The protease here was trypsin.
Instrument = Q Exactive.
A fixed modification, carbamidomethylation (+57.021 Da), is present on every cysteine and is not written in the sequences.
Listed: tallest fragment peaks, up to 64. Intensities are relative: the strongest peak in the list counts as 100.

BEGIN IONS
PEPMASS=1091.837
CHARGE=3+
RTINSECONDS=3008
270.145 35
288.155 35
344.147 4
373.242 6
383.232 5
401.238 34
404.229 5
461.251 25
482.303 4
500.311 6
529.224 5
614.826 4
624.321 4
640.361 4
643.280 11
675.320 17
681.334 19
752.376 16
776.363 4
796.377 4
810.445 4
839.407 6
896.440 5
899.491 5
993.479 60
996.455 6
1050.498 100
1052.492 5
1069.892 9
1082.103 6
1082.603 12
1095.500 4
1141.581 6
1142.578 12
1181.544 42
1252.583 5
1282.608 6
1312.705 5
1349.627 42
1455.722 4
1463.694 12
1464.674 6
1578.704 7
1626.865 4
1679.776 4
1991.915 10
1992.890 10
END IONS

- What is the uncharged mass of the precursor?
  The m/z less the proton mass (1.00728), all multiplied by 3, is 3272.489 Da.

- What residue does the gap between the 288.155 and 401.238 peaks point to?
  The two peaks differ by 113.083; this matches leucine or isoleucine (L/I), residue mass 113.084.

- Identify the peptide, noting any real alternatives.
  SSIIVTGSTAAM[+15.9949]M[+15.9949]PNTTDNPAMGPGSAGYGWAK, confident

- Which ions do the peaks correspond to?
  404.229 y3; 461.251 y4; 624.321 y5; 681.334 y6; 752.376 y7; 839.407 y8; 896.440 y9; 993.479 y10; 1050.498 y11; 1181.544 y12; 1252.583 y13; 1349.627 y14; 675.320 y14^2; 1463.694 y15; 1578.704 y16; 1679.776 y17; 1991.915 y20; 996.455 y20^2; 288.155 b3; 401.238 b4; 500.311 b5; 1282.608 b13; 270.145 b3-18; 383.232 b4-18; 482.303 b5-18; 640.361 b7-18; 899.491 b10-18; 529.224 internal PNTTD